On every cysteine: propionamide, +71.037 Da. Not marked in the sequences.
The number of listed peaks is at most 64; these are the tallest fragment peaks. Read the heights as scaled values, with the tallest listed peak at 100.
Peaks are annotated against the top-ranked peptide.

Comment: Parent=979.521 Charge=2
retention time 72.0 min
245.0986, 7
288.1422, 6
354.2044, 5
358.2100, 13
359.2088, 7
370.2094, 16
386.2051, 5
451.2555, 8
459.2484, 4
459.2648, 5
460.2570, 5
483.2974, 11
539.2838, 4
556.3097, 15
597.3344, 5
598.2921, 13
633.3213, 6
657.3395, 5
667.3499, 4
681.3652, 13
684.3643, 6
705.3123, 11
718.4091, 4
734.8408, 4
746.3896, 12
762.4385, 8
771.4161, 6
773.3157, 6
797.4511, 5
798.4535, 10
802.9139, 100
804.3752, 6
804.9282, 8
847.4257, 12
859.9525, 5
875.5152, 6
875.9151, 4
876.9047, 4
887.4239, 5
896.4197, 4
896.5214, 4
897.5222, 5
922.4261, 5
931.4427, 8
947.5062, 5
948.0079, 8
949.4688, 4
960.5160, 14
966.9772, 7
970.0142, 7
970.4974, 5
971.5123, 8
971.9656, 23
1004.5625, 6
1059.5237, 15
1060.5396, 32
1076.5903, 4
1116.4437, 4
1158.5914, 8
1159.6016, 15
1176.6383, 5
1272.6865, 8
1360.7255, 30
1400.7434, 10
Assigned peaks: {"y8+": 762.4385, "y9+ +I": 875.5152, "y10+ +E": 1004.5625, "y12+ +TA": 1176.6383, "y14+ +PS": 1360.7255, "y15++ +M": 746.3896, "b5+": 598.2921, "y12-NH3+": 1159.6016, "parent-H2O++": 970.4974}
Proposed peptide: (+27.99)-VLEPMPSTAEISTSGAVLK - 40%

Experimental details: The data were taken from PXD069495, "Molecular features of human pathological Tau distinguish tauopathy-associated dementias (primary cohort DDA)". Species of origin: Homo sapiens. The sample: material: cerebral cortex; clinical group: chronic traumatic encephalopathy; extract: sarkosyl-insoluble fraction. Digestion of the proteins employed trypsin. Acquired on timsTOF Pro.